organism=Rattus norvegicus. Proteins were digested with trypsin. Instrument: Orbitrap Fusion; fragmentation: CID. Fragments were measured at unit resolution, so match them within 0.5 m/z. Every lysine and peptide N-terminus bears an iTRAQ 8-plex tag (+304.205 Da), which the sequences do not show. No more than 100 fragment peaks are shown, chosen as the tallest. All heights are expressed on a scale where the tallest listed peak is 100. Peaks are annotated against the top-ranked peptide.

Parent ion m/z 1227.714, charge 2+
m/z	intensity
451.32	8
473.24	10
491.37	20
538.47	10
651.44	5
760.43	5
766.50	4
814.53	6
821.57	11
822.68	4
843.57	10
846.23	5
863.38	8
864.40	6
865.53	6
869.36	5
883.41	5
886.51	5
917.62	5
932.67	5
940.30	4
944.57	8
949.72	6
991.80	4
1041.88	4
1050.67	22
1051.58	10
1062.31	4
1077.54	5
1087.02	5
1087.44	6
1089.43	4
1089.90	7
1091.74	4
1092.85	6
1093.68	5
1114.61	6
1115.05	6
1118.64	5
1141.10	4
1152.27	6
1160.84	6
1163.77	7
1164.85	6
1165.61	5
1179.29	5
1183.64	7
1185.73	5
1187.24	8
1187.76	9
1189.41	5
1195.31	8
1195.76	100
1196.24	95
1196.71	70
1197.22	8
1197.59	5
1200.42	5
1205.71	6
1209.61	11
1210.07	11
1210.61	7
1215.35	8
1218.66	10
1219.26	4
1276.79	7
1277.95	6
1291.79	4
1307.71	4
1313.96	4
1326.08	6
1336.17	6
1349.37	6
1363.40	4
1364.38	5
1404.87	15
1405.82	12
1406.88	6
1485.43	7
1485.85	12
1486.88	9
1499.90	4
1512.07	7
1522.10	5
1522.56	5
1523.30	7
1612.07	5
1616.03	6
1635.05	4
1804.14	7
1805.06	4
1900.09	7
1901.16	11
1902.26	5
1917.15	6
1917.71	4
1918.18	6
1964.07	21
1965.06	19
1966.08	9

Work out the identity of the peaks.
{"y1": 451.32, "y2": 538.47, "y3": 651.44, "y5": 821.57, "y6": 949.72, "y7": 1050.67, "y8": 1163.77, "y9": 1276.79, "y12": 1612.07, "y16": 1964.07, "b2": 491.37, "b6": 843.57, "b7": 944.57, "b10": 1291.79, "b11": 1404.87, "b15": 1804.14, "b16": 1917.15, "y6-NH3": 932.67, "b2-H2O": 473.24, "b13-H2O": 1616.03, "b16-NH3": 1900.09, "p-H2O++": 1218.66, "y5 isotope": 822.68, "y7 isotope": 1051.58, "y8 isotope": 1164.85, "y9 isotope": 1277.95, "b11 isotope": 1405.82, "b15 isotope": 1805.06, "y16 isotope": 1965.06}

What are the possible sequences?
SVPLAATSM[Oxidation]LITQGLISK
Chance of being right: 0.99

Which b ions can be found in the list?
b2, b6, b7, b10, b11, b15 and b16.

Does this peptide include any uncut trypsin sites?
It has none.

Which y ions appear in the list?
y1, y2, y3, y5, y6, y7, y8, y9, y12 and y16.